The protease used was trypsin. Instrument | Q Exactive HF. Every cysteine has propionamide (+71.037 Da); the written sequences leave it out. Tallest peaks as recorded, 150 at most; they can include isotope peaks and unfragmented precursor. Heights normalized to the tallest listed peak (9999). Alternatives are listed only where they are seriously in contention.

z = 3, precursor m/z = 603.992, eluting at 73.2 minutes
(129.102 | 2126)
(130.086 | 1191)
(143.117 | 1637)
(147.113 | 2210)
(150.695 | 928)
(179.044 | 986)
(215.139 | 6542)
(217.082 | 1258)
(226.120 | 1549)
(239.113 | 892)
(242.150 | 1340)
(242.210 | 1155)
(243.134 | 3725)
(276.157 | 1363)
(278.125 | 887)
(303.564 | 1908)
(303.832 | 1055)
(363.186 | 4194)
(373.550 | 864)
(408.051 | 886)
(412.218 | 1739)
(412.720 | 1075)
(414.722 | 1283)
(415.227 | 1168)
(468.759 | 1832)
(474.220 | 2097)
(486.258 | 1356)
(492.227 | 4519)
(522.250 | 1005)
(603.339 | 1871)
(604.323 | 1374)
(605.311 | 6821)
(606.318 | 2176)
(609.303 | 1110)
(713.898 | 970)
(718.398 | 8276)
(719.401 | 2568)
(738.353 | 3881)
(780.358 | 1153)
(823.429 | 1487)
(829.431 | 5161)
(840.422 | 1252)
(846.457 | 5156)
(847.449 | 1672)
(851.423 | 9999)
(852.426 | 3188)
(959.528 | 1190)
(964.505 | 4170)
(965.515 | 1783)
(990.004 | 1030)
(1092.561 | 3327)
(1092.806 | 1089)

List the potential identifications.
LEAAHTDLLQLLESEK
Confidence: very strong, 99%

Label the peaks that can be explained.
129.102: y1-H2O, 130.086: y1-NH3, 147.113: y1, 215.139: a2, 217.082: int. TD, 239.113: int. HT, 242.150: int. LQ, 243.134: b2, 276.157: y2, 363.186: y3, 414.722: y7-H2O²⁺, 415.227: y7-H2O²⁺ 13C, 474.220: y4-H2O, 492.227: y4, 718.398: y6, 719.401: y6 13C, 738.353: b7, 823.429: b15-H2O²⁺, 829.431: y7-NH3, 840.422: y15-NH3²⁺, 846.457: y7, 851.423: b8, 852.426: b8 13C, 959.528: y8, 964.505: b9, 965.515: b9 13C, 1092.561: b10

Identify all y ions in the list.
y1, y2, y3, y4, y6, y7 and y8.

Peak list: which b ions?
b2, b7, b8, b9 and b10.